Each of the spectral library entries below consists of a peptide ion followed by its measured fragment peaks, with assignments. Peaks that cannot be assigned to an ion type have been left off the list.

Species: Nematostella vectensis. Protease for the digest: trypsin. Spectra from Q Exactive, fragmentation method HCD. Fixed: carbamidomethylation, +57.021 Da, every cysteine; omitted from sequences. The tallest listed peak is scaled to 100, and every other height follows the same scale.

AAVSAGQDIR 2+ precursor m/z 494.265
72.08 100 Imm-V
84.04 6 Imm-Q-NH3
86.10 18 Imm-L/I
101.07 3 Imm-Q
115.09 22 a2+
129.07 1 int(AG)
129.11 1 Imm-R
131.08 4 int(SA-CO)
143.08 32 b2+
143.12 6 int(AV-CO)
159.08 4 int(SA)
159.11 7 int(VS-CO)
169.10 5 int(VS-H2O)
171.11 3 int(AV)
175.12 13 y1+
187.11 12 int(VS)
240.13 6 int(AVS-H2O)
242.15 11 b3+
258.14 4 int(AVS)
288.20 33 y2+
311.17 5 b4-H2O+
329.18 4 b4+
330.18 1 y6++
373.69 3 y7++
403.23 3 y3+
531.28 2 y4+
571.28 1 y5-NH3+
588.31 28 y5+
659.35 21 y6+
728.37 2 y7-H2O+
746.38 55 y7+
845.45 8 y8+
Match confidence: 99%

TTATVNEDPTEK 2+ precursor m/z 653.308
102.06 26 Imm-E
129.10 100 y1-H2O+
130.09 62 y1-NH3+
147.11 58 y1+
175.11 25 a2+
185.09 13 b2-H2O+
203.10 24 b2+
256.13 28 b3-H2O+
276.15 12 y2+
474.26 58 b5+
644.30 94 prec-H2O++
832.37 51 b8+
931.43 27 y8+
1032.49 24 y9+
1103.52 37 y10+
Match confidence: 90%